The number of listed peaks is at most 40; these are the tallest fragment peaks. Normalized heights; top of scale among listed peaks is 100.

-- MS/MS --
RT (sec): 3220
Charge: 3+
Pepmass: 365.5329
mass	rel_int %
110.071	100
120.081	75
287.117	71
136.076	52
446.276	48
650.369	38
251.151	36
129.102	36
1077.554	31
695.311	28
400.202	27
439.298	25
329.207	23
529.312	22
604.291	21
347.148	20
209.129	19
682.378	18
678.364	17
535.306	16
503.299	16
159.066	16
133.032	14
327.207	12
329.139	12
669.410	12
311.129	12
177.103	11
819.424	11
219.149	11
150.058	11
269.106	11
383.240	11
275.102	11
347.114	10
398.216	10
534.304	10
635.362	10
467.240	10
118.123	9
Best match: KKYAGFIHM
Certainty: 0.99
Modified residues: none
Chemical formula: C52H79N13O11S
Theoretical neutral mass: 1093.5743 Da
Matched intensity: 49%
Bond coverage: 5 of 8
From protein: Nipped-B-like protein (NIPBL, Q6KC79)
Protein positions: 2347-2355
Taxon: Homo sapiens
Neutral mass: 1093.577 Da
Assigned peaks:
| m/z | ion |
|---|---|
| 110.071 | Imm-H |
| 120.081 | Imm-F |
| 287.117 | y2 |
| 136.076 | Imm-Y |
| 251.151 | int(IH) |
| 129.102 | b2 2+ |
| 400.202 | y3 |
| 604.291 | y5 |
| 678.364 | b6-NH3 |
| 150.058 | y1 |
| 269.106 | y2-H2O |
| 398.216 | int(FIH) |

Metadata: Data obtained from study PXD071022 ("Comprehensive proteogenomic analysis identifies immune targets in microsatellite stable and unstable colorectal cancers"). Sample from Homo sapiens. Experimental condition: material: primary tumor tissue (colon); clinical group: colorectal adenocarcinoma; extract: HLA class I peptides (W6/32 immunoprecipitation). The experiment did not involve protease digestion of the sample. Mass spectrometer: Orbitrap Ascend.